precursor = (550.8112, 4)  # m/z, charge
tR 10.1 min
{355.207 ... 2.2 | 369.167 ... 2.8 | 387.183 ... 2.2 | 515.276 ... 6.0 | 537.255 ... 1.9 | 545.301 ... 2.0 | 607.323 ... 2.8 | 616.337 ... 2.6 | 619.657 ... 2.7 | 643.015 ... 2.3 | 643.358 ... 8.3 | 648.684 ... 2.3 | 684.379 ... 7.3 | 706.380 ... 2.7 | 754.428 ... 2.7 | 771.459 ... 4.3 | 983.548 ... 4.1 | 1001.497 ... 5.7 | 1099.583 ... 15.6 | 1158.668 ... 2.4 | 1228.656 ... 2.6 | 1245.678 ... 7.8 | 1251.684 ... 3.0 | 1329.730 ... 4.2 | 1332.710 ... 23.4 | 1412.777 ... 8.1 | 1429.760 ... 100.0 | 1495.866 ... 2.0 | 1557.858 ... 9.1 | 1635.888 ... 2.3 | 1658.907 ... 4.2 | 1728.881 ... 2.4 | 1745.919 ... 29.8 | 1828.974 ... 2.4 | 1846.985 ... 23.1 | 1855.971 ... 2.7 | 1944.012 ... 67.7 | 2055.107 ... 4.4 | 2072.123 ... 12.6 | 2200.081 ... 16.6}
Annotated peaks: 1429.760 = y14 | 1944.012 = y19 | 1745.919 = y17 | 1332.710 = y13 | 1846.985 = y18 | 2072.123 = y20 | 1557.858 = y15 | 643.358 = b6 | 1245.678 = y12 | 515.276 = internal PTSTK | 2055.107 = y20-NH3 | 771.459 = b7 | 1658.907 = y16 | 983.548 = y9-NH3 | 706.380 = y14-H2O^2 | 754.428 = b7-NH3 | 616.337 = y18^3 | 1228.656 = y12-NH3 | 1728.881 = y17-NH3 | 1828.974 = y18-H2O | 1158.668 = y11 | 648.684 = y19^3 | 387.183 = internal PTST
Putative peptide: KKPTSTKPSSSAPRVSRLATT
How sure: firm
PTMs: none
Molecular formula: C93H166N30O31
Calculated mass: 2199.2335 Da
Precursor error: -8.1 ppm
Matched intensity: 80%
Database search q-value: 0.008
Taxon: Rattus norvegicus
Neutral mass: 2199.216 Da

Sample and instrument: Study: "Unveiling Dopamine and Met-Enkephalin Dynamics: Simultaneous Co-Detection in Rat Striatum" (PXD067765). Species of origin: Rattus norvegicus. Recorded for this sample: material: striatal slice releasate; extract: C18 microbead capture. No enzymatic digestion preceded the measurement of these peptides. Instrument for these spectra: timsTOF Pro 2.